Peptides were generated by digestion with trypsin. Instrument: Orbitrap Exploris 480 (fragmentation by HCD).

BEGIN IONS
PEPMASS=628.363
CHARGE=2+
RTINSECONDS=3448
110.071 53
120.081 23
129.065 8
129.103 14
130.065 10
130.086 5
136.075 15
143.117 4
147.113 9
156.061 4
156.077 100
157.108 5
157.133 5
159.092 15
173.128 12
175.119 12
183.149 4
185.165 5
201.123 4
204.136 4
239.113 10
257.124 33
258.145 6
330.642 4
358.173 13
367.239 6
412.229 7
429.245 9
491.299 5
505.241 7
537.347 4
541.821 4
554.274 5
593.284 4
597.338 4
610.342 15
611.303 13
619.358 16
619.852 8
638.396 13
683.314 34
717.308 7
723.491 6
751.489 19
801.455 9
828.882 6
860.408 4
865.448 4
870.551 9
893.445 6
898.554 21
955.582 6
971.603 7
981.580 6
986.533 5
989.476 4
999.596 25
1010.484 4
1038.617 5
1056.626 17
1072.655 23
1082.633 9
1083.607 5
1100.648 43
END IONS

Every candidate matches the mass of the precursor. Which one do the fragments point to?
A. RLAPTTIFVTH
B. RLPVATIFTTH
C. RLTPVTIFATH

RLPVATIFTTH, listed as B.

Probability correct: 99%
Fragment matches: 110.071 [imm. H]; 120.081 [imm. F]; 156.077 [y(1)+]; 239.113 [y(2)-H2O+]; 257.124 [y(2)+]; 358.173 [y(3)+]; 367.239 [b(3)+]; 491.299 [b(9)-H2O++]; 505.241 [y(4)+]; 537.347 [b(5)+]; 541.821 [b(10)-H2O++]; 619.358 [precursor-H2O++]; 619.852 [precursor-NH3++]; 638.396 [b(6)+]; 723.491 [a(7)+]; 751.489 [b(7)+]; 870.551 [a(8)+]; 898.554 [b(8)+]; 971.603 [a(9)+]; 981.580 [b(9)-H2O+]; 986.533 [y(9)+]; 999.596 [b(9)+]; 1072.655 [a(10)+]; 1082.633 [b(10)-H2O+]; 1083.607 [b(10)-NH3+]; 1100.648 [b(10)+]